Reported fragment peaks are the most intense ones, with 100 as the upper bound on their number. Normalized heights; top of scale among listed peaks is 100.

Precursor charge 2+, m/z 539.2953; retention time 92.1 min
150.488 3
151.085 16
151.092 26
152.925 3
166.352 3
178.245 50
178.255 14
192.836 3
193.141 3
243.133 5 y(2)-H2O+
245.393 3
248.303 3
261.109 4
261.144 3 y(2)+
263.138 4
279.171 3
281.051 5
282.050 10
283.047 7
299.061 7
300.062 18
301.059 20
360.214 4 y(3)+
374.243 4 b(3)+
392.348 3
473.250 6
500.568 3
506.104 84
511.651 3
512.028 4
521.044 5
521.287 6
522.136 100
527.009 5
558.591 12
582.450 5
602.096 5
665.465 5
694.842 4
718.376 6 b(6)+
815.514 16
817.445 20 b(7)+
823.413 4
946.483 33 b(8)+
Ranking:
* FLLQDTVEL | 0.90
Modifications: none
Mass error: +0.6 ppm
Explained intensity: 13%
Bonds covered: 4 of 8
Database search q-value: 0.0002
From protein: Eukaryotic translation initiation factor 4 gamma 2 (EIF4G2, P78344)
Position in protein: 296-304
Precursor neutral mass: 1076.576 Da

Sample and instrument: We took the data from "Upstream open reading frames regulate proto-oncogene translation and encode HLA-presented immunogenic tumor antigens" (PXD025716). Sample from Homo sapiens. The sample: material: CD34-enriched hematopoietic progenitor cells from mobilized blood; clinical group: benign (no hematological malignancy); extract: HLA class I peptides (W6/32 immunoaffinity); method: nano-LC-MS/MS, Orbitrap Fusion Lumos, CID, positive. Measurement was carried out with no protease digestion. MS/MS fragmentation: CID.